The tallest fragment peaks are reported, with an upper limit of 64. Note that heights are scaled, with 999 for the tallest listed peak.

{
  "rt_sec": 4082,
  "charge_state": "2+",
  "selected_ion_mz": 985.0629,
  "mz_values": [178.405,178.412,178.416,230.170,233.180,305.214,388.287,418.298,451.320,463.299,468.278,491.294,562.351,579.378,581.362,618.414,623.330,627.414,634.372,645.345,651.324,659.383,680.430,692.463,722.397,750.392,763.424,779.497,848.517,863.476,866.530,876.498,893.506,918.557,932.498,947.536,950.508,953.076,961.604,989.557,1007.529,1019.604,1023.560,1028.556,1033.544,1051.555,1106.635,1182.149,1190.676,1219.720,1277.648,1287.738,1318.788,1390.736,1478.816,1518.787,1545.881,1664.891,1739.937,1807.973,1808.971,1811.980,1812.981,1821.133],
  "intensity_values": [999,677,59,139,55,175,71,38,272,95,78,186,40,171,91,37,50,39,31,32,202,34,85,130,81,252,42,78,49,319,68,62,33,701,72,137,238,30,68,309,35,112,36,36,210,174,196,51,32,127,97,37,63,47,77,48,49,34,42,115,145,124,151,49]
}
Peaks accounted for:
y1 451.320
y2 579.378
y3 692.463
y5 918.557
y6 1019.604
y7 1106.635
y8 1219.720
y9 1318.788
y10 1478.816
b1 491.294
b2 651.324
b3 750.392
b4 863.476
b5 950.508
b6 1051.555
b8 1277.648
b9 1390.736
b10 1518.787
y2-17 562.351
b5-18 932.498
b6-18 1033.544
a1 463.299
a2 623.330
a3 722.397
a6 1023.560
tag ion 305.214
Candidates, best first:
- (tmtpro)-WC(cam)VLSTPEIQK(tmtpro) 90%
Modifications: a TMTpro tag on the N-terminus, carbamidomethylation on C2 and a TMTpro tag on K11; Elemental formula: C77[13C]14H147N17[15N]4O24S; Monoisotopic mass: 1968.1000 Da; Share of listed intensity explained: 50%; Bond coverage: 9 of 10; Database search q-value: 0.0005; Protein: Melanotransferrin (MELTF, P08582); Protein positions: 368-378; Order taken from the database: P7-E8

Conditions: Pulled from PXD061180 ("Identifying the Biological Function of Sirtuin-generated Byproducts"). The sample comes from Homo sapiens. Sample conditions: strain: HCT116; material: cell lysate; extract: soluble fraction after 48-58 °C heat gradient; multiplexed treatments: water control, O-acetyl-ADP-ribose, ADP-ribose, nicotinamide, NAD, AMP (1 mM each). The peptides result from digestion with trypsin. The peptide ions were fragmented by HCD; the mass spectrometer was Orbitrap Fusion Lumos.